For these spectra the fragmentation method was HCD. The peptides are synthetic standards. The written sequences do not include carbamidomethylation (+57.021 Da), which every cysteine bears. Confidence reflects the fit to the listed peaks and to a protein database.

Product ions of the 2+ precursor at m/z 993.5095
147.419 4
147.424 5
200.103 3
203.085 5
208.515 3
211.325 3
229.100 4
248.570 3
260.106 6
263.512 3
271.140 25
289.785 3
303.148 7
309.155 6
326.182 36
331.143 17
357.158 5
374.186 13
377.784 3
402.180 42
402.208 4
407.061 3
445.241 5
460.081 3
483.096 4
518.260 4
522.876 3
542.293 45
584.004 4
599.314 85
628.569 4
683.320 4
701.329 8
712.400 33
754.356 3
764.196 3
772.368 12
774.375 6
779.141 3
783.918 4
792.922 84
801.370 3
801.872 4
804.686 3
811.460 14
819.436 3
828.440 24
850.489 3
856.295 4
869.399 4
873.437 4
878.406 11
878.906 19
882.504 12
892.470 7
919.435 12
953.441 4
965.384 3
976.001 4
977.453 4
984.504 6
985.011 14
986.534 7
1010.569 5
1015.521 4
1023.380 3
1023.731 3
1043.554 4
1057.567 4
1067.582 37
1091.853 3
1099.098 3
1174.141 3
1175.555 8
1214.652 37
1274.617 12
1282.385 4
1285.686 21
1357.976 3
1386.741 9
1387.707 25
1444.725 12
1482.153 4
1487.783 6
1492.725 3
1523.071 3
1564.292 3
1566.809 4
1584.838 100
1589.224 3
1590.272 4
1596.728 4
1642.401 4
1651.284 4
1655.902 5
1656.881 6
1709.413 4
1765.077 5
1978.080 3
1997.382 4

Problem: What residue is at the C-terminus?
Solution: Lysine, K.

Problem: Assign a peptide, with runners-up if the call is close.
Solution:
1. MAGAAPTTAFGQAVIGPPGSGK (99%)

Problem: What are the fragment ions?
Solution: 445.241 y5; 542.293 y6; 599.314 y7; 712.400 y8; 811.460 y9; 882.504 y10; 1010.569 y11; 1067.582 y12; 1214.652 y13; 1285.686 y14; 1386.741 y15; 1487.783 y16; 1584.838 y17; 792.922 y17²⁺; 828.440 y18²⁺; 892.470 y20²⁺; 203.085 b2; 260.106 b3; 331.143 b4; 402.180 b5; 701.329 b8; 772.368 b9; 919.435 b10; 1175.555 b13; 1274.617 b14; 1387.707 b15; 1444.725 b16; 783.918 y17-H2O²⁺; 819.436 y18-H2O²⁺; 683.320 b8-H2O; 754.356 b9-H2O; 303.148 a4; 374.186 a5; 984.504 p-H2O²⁺; 200.103 int QA; 271.140 int AGAA; 309.155 int GPPG; 518.260 int PTTAF; 985.011 p-H2O²⁺ isotope

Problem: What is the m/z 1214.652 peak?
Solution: The ion observed at m/z 1214.652 is y13. It represents the last 13 residues (FGQAVIGPPGSGK), charge 1+.

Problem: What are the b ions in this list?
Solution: b2, b3, b4, b5, b8, b9, b10, b13, b14, b15 and b16.